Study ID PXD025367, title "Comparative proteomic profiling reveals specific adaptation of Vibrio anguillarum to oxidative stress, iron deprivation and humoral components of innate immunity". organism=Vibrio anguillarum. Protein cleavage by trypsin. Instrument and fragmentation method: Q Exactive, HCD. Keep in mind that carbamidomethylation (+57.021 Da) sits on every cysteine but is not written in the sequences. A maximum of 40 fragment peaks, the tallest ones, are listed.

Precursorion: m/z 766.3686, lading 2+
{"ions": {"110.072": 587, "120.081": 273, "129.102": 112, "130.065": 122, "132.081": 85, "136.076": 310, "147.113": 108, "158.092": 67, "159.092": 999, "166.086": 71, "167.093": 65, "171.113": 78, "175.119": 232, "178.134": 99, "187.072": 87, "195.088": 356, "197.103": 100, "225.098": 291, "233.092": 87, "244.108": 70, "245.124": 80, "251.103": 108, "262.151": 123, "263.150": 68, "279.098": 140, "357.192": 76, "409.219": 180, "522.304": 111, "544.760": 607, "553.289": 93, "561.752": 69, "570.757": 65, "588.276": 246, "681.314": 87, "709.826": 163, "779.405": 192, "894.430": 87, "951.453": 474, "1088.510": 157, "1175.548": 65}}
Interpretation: LGWSHGDQEIFSR [high, 99%]
Formula: C68H98N20O21 | Theoretical neutral mass: 1530.7215 Da | Error: +0.7 ppm | Matched intensity: 78% | Bond coverage: 11 of 12
Explained peaks:
110.072: imm(H)
120.081: imm(F)
158.092: y1-NH3
159.092: imm(W)
167.093: int. HG-CO
171.113: b2
175.119: y1
195.088: int. HG
197.103: int. SH-CO
225.098: int. SH
244.108: int. GW
245.124: y2-NH3
262.151: y2
357.192: b3
409.219: y3
522.304: y4
544.760: y9²⁺
588.276: y10²⁺
681.314: y11²⁺
709.826: y12²⁺
779.405: y6
894.430: y7
951.453: y8
1088.510: y9
1175.548: y10